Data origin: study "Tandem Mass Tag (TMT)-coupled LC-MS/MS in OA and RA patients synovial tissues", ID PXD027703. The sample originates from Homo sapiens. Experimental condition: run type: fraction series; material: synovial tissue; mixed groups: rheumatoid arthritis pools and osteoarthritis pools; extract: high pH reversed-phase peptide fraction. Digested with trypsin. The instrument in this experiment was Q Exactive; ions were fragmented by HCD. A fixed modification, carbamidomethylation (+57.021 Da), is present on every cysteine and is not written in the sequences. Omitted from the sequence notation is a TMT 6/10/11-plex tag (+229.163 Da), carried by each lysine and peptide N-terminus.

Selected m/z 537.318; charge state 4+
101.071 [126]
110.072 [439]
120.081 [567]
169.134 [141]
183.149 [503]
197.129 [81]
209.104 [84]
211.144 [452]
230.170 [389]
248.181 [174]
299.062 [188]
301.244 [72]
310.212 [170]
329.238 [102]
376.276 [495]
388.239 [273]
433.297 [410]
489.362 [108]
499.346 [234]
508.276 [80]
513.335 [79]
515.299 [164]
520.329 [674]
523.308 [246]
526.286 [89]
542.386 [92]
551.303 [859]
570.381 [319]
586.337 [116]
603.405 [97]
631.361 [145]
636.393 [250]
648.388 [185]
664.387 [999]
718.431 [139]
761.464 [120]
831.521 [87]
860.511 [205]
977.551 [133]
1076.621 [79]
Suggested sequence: GTYIPVPIVSELQSGK
Est. probability: 0.99
Close rivals: none
Calculated monoisotopic mass: 2145.2451 Da
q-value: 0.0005
Protein match: Coagulation factor XIII A chain (F13A1, P00488)
Protein positions: 115-130
Neutral mass: 2145.243 Da
Annotated peaks: 664.387 -> b(4), 551.303 -> b(3), 520.329 -> y(3), 183.149 -> internal IP-CO, 376.276 -> y(1), 211.144 -> internal IP, 433.297 -> y(2), 230.170 -> cleaved tag, 388.239 -> b(2), 636.393 -> a(4), 523.308 -> a(3), 860.511 -> b(6), 648.388 -> y(4), 310.212 -> internal IPV, 631.361 -> y(4)-NH3, 169.134 -> internal PV-CO, 977.551 -> y(7), 101.071 -> Q immonium, 526.286 -> internal PIVSE, 197.129 -> internal PV, 1076.621 -> y(8)